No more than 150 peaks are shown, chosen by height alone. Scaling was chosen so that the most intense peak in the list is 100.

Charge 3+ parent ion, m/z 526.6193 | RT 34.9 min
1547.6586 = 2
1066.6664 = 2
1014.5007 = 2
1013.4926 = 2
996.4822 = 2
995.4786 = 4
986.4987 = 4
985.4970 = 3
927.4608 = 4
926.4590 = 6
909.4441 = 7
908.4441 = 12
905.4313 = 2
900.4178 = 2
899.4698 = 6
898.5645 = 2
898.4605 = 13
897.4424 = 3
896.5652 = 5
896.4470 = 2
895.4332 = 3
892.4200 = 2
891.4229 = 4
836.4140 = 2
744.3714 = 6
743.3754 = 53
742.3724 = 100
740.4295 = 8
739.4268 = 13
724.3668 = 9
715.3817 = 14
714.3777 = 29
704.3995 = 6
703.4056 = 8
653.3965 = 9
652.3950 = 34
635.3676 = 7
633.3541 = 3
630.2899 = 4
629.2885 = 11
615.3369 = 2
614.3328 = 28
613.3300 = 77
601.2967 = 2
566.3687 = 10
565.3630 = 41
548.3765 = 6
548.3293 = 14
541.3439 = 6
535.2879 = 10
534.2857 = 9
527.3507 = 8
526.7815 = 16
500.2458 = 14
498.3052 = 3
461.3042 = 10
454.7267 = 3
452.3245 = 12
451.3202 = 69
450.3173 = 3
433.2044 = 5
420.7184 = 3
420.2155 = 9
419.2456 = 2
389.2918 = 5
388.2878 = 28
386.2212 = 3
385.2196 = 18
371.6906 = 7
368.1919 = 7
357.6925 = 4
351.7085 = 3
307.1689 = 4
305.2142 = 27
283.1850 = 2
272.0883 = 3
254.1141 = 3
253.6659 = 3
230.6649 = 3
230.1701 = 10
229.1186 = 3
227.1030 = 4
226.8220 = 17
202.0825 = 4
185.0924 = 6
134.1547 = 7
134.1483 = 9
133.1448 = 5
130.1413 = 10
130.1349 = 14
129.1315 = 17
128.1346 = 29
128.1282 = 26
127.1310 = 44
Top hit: LDRLDEPSSNK[TMTpro]
Confidence: high, 99%
Runners-up: none found
Mods: a TMTpro tag on K11
Theoretical neutral mass: 1576.8381 Da
Error: -1.3 ppm
Backbone bonds with an ion: 9 of 10
Neutral mass: 1576.836 Da
Assigned peaks:
ion	m/z
tag reporter	127.1310
tag reporter	128.1282
tag reporter	128.1346
tag reporter	129.1315
tag reporter	130.1349
tag reporter	130.1413
tag reporter	133.1448
tag reporter	134.1483
tag reporter	134.1547
int(PS)	185.0924
int(SN)	202.0825
int(EP)	227.1030
b2	229.1186
y2++	283.1850
whole tag	305.2142
b5++	307.1689
b3-NH3	368.1919
b6++	371.6906
b3	385.2196
b3 iso1	386.2212
b7++	420.2155
b7++ iso1	420.7184
y1	451.3202
y1 iso1	452.3245
b8-H2O++	454.7267
b4	498.3052
int(DRLD)	500.2458
y2	565.3630
y2 iso1	566.3687
b5	613.3300
b5 iso1	614.3328
b5 iso2	615.3369
y3-NH3	635.3676
y3	652.3950
y3 iso1	653.3965
a6	714.3777
a6 iso1	715.3817
b6-H2O	724.3668
y4	739.4268
y4 iso1	740.4295
b6	742.3724
b6 iso1	743.3754
a8	898.4605
a8 iso1	899.4698
b8-H2O	908.4441
b8-H2O iso1	909.4441
b8	926.4590
b8 iso1	927.4608
a9	985.4970
a9 iso1	986.4987
b9-H2O	995.4786
b9-H2O iso1	996.4822
b9	1013.4926
b9 iso1	1014.5007

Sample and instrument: The protease used was trypsin. Spectrometer: Orbitrap Fusion Lumos.